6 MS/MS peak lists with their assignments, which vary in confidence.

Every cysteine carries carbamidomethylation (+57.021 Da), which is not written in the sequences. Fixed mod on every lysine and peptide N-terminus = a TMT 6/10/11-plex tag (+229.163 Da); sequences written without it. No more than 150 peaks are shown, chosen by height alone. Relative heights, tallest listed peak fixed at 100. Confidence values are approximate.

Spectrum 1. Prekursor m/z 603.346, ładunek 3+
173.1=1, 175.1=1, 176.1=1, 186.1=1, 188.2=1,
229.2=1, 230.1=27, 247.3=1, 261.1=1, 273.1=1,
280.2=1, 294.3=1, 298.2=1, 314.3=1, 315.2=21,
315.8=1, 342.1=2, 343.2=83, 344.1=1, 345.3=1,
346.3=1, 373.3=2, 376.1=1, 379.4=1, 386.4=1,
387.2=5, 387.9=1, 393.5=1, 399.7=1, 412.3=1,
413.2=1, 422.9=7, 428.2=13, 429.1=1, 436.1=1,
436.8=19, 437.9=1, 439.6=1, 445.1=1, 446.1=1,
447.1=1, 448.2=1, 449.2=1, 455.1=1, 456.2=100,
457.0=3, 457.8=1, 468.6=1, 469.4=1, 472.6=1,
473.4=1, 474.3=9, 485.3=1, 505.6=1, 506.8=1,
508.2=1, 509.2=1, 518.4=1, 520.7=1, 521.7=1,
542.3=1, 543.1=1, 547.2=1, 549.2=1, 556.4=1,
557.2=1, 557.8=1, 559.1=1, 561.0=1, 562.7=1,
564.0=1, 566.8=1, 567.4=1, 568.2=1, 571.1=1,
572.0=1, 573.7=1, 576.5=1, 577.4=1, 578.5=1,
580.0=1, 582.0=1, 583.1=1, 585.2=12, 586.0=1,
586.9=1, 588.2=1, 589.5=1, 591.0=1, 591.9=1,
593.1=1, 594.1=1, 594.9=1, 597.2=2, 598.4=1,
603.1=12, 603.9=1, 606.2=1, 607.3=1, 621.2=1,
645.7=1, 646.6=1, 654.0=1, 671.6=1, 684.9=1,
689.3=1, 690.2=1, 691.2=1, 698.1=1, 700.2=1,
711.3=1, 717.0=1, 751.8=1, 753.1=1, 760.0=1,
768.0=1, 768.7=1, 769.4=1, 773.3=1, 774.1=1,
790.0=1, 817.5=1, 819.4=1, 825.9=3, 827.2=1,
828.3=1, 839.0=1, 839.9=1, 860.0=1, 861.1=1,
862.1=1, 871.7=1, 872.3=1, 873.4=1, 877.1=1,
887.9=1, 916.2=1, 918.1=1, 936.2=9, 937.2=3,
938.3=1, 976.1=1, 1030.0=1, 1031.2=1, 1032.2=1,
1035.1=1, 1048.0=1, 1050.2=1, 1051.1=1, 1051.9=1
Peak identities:
387.2,b2^2
436.8,b3^2
936.2,y10
937.2,y10+i
Leading candidate: KWVPAGGSTGFSR
Posterior probability: 90%
PTMs: only the fixed ones
Taxon: Mus musculus
Measured neutral mass: 1807.016 Da

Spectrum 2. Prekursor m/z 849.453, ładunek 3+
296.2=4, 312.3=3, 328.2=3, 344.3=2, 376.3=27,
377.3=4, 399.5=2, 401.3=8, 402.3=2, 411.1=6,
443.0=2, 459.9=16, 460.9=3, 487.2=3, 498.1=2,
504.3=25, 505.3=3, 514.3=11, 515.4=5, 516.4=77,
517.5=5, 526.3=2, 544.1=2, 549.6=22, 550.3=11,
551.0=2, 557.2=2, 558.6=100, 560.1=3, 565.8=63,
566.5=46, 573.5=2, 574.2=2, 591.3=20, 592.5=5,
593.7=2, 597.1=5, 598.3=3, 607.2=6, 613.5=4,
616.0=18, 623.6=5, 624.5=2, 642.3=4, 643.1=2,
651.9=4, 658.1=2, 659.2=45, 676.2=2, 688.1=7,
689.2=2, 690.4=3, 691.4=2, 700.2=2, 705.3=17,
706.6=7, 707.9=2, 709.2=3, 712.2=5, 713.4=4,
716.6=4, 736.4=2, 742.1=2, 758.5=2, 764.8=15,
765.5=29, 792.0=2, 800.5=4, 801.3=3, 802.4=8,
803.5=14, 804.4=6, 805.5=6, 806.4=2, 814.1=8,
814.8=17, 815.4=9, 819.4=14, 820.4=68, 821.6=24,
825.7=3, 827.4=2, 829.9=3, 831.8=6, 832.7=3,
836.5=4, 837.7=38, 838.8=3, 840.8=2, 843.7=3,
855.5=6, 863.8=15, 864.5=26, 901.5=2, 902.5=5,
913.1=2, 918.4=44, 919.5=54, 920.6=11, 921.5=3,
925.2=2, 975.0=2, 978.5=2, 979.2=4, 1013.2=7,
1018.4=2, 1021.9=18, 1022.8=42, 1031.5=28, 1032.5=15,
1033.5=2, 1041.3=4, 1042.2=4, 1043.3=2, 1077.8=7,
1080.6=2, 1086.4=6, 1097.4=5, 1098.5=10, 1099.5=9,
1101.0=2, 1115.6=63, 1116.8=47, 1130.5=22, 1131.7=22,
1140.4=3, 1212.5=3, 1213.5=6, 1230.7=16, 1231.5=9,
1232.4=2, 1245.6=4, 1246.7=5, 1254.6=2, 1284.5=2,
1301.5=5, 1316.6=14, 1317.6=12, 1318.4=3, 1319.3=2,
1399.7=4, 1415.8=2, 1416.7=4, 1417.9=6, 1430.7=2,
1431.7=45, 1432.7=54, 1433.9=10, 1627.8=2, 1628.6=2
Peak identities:
376.3,y1
377.3,y1+i
459.9,b6^2
504.3,y2
505.3,y2+i
516.4,b7^2
558.6,y8^2
565.8,b8^2
591.3,y3
592.5,y3+i
616.0,y9^2
659.2,b10^2
690.4,b4
691.4,b4+i
705.3,y4
758.5,y12^2
764.8,b12^2
803.5,y5-NH3
804.4,y5-NH3+i
815.4,y13^2
819.4,b5
820.4,y5
902.5,y6-NH3
918.4,b6
919.5,y6
920.6,y6+i
978.5,b16^2
1021.9,b17^2
1031.5,b7
1032.5,b7+i
1115.6,y8
1130.5,b8
1230.7,y9
1231.5,y9+i
1245.6,b9
1316.6,b10
1317.6,b10+i
1399.7,y11-NH3
1416.7,y11
1431.7,b11
1627.8,b13
Leading candidate: SMEIEVLVDADPVVDNSQK
Posterior probability: 99%
PTMs: only the fixed ones
Taxon: Mus musculus
Measured neutral mass: 2545.337 Da

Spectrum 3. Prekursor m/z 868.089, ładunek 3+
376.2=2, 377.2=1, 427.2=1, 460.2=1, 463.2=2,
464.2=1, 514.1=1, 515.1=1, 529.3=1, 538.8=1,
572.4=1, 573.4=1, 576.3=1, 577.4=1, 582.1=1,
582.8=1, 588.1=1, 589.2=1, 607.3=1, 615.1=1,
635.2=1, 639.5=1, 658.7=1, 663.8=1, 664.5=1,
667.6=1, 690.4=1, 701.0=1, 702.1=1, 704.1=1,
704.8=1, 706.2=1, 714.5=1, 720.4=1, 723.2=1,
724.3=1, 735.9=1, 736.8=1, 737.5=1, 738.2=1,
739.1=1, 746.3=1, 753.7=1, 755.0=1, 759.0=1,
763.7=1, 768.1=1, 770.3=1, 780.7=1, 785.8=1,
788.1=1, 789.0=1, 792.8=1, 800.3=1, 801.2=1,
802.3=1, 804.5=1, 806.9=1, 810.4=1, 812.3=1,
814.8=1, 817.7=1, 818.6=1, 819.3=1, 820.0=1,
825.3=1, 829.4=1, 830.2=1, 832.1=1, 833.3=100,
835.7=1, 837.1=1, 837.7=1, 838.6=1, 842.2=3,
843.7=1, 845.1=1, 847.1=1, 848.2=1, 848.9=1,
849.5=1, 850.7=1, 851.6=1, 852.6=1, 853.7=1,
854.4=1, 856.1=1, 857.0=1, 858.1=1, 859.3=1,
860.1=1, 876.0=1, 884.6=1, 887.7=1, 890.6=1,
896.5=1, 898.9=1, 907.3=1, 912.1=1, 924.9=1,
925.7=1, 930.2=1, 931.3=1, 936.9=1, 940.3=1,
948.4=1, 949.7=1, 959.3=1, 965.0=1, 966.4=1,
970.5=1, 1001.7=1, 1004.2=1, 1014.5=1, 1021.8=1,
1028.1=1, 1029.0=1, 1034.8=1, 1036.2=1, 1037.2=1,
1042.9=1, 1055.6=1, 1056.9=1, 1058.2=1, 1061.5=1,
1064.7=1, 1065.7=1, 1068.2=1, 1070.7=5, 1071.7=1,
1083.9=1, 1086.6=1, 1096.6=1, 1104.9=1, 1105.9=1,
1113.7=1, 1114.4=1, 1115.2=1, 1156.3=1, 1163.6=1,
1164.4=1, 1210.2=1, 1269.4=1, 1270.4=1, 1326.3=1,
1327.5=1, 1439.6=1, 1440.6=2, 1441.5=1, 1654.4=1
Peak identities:
463.2,y2
464.2,y2+i
833.3,y5
1070.7,b17^2
Leading candidate: ELSGES(ph)DELGISQDEQLSK
Posterior probability: 40%
Other candidates: ELS(ph)GESDELGISQDEQLSK [40%]; ELSGESDELGIS(ph)QDEQLSK [10%]
The doubt is over which residue is modified.
Taxon: Mus musculus
Measured neutral mass: 2601.245 Da

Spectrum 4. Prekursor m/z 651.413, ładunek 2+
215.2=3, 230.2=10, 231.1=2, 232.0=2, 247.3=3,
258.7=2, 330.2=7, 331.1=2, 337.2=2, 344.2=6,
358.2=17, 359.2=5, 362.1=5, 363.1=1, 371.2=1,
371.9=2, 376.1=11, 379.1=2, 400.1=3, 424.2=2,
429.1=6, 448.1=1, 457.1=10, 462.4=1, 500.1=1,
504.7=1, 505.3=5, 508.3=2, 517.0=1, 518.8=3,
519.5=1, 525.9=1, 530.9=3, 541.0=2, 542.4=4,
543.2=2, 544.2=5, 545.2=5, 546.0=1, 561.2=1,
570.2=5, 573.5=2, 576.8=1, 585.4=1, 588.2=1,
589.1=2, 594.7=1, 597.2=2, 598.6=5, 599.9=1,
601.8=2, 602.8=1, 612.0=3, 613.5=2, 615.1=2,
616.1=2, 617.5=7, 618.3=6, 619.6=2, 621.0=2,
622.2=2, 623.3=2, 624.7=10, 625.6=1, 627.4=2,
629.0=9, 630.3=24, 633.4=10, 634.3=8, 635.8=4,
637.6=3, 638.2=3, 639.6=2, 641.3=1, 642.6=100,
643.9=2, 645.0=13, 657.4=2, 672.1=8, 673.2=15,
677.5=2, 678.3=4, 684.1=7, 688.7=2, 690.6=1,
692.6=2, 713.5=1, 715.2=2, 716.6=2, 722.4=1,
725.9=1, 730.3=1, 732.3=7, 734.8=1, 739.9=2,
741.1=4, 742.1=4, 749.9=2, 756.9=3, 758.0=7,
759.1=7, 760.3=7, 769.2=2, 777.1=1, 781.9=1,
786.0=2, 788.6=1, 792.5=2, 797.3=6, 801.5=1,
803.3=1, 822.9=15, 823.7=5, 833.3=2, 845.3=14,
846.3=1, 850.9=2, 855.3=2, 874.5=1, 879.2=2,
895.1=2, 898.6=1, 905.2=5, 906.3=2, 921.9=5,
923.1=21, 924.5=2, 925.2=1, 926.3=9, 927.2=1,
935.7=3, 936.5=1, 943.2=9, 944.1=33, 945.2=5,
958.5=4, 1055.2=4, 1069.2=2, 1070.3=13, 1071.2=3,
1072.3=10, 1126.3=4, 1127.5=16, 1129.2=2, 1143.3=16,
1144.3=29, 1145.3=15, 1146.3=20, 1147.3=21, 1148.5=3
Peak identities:
344.2,b1
376.1,y1
429.1,a2
457.1,b2
505.3,y2
570.2,b3
618.3,y3
642.6,parent-H2O^2
715.2,y4-NH3
732.3,y4
797.3,b5
845.3,y5
846.3,y5+i
926.3,b6
927.2,b6+i
958.5,y6
Leading candidate: NILNIEK
Posterior probability: 95%
PTMs: only the fixed ones
Taxon: Mus musculus
Measured neutral mass: 1300.811 Da

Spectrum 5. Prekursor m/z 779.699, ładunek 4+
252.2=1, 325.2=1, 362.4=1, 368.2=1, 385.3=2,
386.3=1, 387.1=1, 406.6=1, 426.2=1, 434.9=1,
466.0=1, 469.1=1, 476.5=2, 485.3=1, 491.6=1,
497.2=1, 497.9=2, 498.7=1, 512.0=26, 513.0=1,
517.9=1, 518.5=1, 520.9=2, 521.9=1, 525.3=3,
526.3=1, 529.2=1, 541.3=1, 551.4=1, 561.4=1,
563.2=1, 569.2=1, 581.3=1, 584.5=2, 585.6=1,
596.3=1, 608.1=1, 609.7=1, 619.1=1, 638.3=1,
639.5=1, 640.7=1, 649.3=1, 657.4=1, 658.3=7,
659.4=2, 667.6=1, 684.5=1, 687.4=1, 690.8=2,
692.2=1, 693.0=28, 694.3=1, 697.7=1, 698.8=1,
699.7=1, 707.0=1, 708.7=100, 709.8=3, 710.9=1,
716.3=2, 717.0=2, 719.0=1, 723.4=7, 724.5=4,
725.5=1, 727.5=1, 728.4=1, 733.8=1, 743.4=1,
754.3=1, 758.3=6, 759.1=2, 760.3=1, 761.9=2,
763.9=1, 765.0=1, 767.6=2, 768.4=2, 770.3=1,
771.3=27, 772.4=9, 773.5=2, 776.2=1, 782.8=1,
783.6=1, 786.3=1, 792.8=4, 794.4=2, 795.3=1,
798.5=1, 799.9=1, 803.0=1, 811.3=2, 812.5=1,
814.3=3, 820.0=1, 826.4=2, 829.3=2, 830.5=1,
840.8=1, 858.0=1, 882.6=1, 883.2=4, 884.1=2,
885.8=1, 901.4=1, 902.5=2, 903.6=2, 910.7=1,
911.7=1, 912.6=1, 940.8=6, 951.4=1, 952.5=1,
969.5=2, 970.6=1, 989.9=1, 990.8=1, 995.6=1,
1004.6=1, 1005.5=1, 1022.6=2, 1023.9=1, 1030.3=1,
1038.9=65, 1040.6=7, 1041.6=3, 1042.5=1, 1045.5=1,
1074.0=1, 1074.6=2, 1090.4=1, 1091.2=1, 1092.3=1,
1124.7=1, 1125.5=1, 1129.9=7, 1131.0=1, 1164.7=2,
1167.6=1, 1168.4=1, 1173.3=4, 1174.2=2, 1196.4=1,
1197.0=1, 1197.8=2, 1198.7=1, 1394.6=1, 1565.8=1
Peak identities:
512.0,y12-H2O^3 or b8-H2O^2
584.5,y8^2
658.3,b4
659.4,b4+i
693.0,y17^3
723.4,y6
767.6,y12-H2O^2
771.3,b5
772.4,b5+i
826.4,y13^2
883.2,y14^2
940.8,y15^2
1038.9,y17^2
1040.6,b8
1041.6,b8+i
1173.3,y20^2
Leading candidate: SVIEIPTAPVDNVPSAESKPQIPIR
Posterior probability: 99%
PTMs: only the fixed ones
Taxon: Mus musculus
Measured neutral mass: 3114.767 Da

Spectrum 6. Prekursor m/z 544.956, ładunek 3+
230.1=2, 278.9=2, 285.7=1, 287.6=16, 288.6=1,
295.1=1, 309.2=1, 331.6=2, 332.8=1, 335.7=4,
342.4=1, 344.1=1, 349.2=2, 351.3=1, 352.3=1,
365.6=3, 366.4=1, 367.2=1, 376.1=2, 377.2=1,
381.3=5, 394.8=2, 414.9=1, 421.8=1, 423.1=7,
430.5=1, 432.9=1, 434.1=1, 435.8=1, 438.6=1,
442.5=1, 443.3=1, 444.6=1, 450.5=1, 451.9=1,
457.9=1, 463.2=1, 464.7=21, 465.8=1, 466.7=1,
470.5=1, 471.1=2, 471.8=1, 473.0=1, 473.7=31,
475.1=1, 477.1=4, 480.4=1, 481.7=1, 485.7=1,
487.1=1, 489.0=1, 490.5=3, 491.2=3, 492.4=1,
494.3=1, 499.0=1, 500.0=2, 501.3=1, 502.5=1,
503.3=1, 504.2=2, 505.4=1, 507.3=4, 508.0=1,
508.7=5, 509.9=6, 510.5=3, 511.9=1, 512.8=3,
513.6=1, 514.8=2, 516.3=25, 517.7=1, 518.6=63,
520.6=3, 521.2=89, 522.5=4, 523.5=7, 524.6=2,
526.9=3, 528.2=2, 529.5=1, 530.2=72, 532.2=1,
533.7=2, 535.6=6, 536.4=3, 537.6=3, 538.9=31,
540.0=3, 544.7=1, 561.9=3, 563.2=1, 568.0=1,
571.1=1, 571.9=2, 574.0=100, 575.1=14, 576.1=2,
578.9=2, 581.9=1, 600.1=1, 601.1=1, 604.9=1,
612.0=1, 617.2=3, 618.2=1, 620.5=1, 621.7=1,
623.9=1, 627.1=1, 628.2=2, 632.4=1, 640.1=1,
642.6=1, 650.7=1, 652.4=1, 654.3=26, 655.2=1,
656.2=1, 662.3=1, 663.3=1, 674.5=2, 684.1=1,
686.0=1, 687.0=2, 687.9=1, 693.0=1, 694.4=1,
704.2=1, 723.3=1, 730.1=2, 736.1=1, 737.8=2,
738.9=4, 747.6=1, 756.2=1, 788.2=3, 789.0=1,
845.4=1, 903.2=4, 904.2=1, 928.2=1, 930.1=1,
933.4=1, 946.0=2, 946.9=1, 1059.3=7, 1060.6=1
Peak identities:
287.6,y5^2
365.6,b4^2
423.1,b5^2
464.7,b6-H2O^2
473.7,b6^2
477.1,y4
508.7,y9^2
521.2,b7-H2O^2
530.2,b7^2
538.9,parent-H2O^3
574.0,y5
575.1,y5+i
617.2,b3
618.2,b3+i
687.0,y6
730.1,b4
788.2,y7
789.0,y7+i
903.2,y8
904.2,y8+i
1059.3,b7
Leading candidate: HSYIDTIPQSSR
Posterior probability: 99%
PTMs: only the fixed ones
Taxon: Mus musculus
Measured neutral mass: 1631.846 Da

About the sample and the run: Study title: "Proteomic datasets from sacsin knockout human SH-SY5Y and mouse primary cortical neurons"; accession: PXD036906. Sample organism: Mus musculus. Enzyme used for proteolysis: trypsin. Fragmented by CID. Fragments were measured at unit resolution, so match them within 0.5 m/z.